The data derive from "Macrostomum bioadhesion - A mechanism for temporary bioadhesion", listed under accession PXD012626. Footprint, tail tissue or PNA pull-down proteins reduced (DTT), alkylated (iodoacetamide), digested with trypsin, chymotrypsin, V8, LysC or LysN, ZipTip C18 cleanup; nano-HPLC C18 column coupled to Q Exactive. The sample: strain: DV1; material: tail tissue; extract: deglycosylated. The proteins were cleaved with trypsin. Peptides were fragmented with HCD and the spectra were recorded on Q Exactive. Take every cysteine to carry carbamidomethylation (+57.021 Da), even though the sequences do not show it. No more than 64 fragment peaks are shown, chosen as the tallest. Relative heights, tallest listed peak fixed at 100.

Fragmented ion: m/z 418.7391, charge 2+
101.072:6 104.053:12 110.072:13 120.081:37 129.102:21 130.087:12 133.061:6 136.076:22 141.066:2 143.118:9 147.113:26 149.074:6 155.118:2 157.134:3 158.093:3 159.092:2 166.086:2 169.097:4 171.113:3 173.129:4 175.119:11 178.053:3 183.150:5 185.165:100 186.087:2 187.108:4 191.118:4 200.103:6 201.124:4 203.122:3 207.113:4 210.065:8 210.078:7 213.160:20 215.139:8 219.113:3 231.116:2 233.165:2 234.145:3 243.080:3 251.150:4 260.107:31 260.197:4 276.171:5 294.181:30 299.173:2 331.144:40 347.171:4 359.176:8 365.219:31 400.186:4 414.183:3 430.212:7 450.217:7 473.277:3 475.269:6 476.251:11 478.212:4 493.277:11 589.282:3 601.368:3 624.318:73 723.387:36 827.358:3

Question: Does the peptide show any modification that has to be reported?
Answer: The answer is no.

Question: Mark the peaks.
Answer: 101.072 [Imm-Q] | 104.053 [Imm-M] | 120.081 [Imm-F] | 129.102 [y1-H2O] | 130.087 [y1-NH3] | 147.113 [y1] | 185.165 [a2] | 191.118 [int AF-CO] | 200.103 [int QA] | 203.122 [int VM-CO] | 213.160 [b2] | 219.113 [int AF] | 231.116 [int VM] | 260.107 [int MQ] | 276.171 [y2-H2O] | 294.181 [y2] | 331.144 [int MQA] | 347.171 [int QAF] | 359.176 [int VMQ] | 365.219 [y3] | 430.212 [int VMQA] | 475.269 [y4-H2O] | 476.251 [y4-NH3] | 478.212 [int MQAF] | 493.277 [y4] | 624.318 [y5] | 723.387 [y6]

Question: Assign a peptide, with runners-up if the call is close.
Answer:
  IVMQAFK (99%)

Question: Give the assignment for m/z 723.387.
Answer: Peak at m/z 723.387, assigned y6: the last 6 residues (VMQAFK), charge 1+.

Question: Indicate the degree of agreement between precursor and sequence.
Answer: +1.3 ppm, based on a calculated m/z of 418.7386.

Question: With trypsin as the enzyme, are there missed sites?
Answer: No missed sites.